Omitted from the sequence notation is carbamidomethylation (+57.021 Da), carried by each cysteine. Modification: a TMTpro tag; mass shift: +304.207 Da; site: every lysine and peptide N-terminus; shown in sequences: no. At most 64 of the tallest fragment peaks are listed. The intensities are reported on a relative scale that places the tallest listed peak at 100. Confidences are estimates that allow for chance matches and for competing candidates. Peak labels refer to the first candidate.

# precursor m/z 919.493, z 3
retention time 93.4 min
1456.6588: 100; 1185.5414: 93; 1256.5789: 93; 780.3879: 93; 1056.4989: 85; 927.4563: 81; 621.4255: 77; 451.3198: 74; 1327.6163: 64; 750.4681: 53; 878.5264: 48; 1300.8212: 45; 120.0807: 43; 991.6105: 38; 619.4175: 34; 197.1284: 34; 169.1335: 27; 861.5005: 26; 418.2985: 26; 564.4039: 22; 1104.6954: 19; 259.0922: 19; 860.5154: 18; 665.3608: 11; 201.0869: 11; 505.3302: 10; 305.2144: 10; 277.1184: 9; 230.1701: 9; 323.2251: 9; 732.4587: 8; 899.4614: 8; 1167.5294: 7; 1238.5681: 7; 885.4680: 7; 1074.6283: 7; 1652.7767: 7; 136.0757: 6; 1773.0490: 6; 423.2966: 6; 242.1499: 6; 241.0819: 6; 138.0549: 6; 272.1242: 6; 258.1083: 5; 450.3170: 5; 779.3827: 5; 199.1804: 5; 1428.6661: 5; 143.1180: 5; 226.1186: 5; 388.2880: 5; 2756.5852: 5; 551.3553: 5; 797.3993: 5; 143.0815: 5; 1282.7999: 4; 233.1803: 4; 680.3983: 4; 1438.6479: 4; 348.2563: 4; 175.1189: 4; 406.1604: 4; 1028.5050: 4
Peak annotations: 1456.6588 b10; 1185.5414 b7; 1256.5789 b8; 780.3879 b4; 1056.4989 b6; 927.4563 b5; 621.4255 y3; 451.3198 y1; 1327.6163 b9; 750.4681 y4; 878.5264 y5; 1300.8212 y9; 120.0807 imm(F); 991.6105 y6; 197.1284 internal PV; 169.1335 internal PV-CO; 861.5005 y5-NH3; 418.2985 b1; 564.4039 y2; 1104.6954 y7; 259.0922 internal EE; 860.5154 y5-H2O; 665.3608 b3; 201.0869 internal EA; 505.3302 b2; 305.2144 tag ion; 277.1184 internal FE; 732.4587 y4-H2O; 899.4614 a5; 1167.5294 b7-H2O; 1238.5681 b8-H2O; 1652.7767 b12; 423.2966 internal PVLI; 242.1499 internal IQ; 241.0819 internal EE-H2O; 272.1242 internal EAA; 258.1083 internal QE; 1428.6661 a10; 551.3553 internal PVLIQ; 143.0815 internal AA; 1282.7999 y9-H2O; 680.3983 internal PVLIQE; 1438.6479 b10-H2O; 406.1604 internal FEE; 1028.5050 a6
Likeliest peptide: ISCDFEEAAEPVLIQEGLK
Confidence: 99%
Formula: C110[13C]14H200N24[15N]4O39S; Calculated mass: 2755.4599 Da; Matched intensity: 91%; Bonds covered: 17 of 18; Protein: Frizzled-4 (Fzd4, Q9QZH0); Position in protein: 281-299; Organism: Rattus norvegicus; Neutral mass: 2755.457 Da

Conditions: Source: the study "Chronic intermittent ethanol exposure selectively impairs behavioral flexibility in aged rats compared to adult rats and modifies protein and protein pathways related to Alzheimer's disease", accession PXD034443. In terms of species, the sample is from Rattus norvegicus. Recorded for this sample: material: hippocampus; time: young adult (8 weeks old at start); tmt mix: ethanol gavage and water gavage rats; fraction: 18. Digested with trypsin. Note that the instrument was Q Exactive HF.